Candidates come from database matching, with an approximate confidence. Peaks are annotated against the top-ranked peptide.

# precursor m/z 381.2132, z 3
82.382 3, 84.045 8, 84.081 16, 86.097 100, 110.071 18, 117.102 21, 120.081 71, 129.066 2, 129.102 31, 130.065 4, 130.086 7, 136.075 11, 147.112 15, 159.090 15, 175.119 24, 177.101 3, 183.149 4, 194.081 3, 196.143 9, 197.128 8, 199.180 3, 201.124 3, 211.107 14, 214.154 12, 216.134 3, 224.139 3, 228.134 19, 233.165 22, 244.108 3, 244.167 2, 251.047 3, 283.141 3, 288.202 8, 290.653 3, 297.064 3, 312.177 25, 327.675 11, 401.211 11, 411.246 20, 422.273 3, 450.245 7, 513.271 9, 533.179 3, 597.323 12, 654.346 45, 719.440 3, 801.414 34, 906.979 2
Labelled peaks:
m/z 175.119: y1 +R
m/z 312.177: y2 +H
m/z 411.246: y3 +V
m/z 597.323: y4 +W
m/z 654.346: y5 +G
m/z 327.675: y5++
m/z 801.414: y6 +F
m/z 401.211: y6++
m/z 228.134: b2 +VQ
m/z 290.653: y4-NH3++
m/z 513.271: y8-NH3++
m/z 211.107: b2-NH3
m/z 244.108: internal GW
m/z 84.045: Imm-Q-NH3
m/z 86.097: Imm-L/I
m/z 110.071: Imm-H
m/z 120.081: Imm-F
m/z 159.090: Imm-W
Match: VQIFGWVHR, firm, 99%
Precursor error: -1.3 ppm
Explained intensity: 67%
Protein match: Asparagine--tRNA ligase, cytoplasmic (100117945, A0A7M7Q0Y8)
Residues: 135-143
Protein's organism: Nasonia vitripennis
Order taken from the database: V1-Q2

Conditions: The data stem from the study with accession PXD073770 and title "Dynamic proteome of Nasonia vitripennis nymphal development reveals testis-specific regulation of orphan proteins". The sample analysed here came from Nasonia vitripennis. Protease: trypsin. Instrument for these spectra: Q Exactive HF.